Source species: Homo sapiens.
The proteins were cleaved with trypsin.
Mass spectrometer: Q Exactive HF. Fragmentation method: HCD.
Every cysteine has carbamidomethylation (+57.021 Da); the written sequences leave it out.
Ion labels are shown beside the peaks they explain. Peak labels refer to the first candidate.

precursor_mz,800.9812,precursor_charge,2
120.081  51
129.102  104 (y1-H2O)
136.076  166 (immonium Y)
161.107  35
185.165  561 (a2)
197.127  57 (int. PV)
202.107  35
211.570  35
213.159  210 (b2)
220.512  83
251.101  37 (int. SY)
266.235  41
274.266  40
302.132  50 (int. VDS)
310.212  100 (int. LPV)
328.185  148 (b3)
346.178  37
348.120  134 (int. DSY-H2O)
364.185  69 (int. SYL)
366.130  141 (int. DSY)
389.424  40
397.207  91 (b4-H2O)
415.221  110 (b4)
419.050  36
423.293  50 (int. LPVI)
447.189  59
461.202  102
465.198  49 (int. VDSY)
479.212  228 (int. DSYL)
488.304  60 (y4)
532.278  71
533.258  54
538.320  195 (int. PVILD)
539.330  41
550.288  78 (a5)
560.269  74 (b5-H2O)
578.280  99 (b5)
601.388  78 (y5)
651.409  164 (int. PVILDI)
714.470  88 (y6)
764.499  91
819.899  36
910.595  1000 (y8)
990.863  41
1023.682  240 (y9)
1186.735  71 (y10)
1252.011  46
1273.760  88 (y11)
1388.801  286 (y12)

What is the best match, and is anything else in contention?
IVDSYLPVILDIIK 0.99

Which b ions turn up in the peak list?
b2, b3, b4 and b5.

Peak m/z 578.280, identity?
The annotation at m/z 578.280 is b5, which stands for the first 5 residues (IVDSY), charge 1+.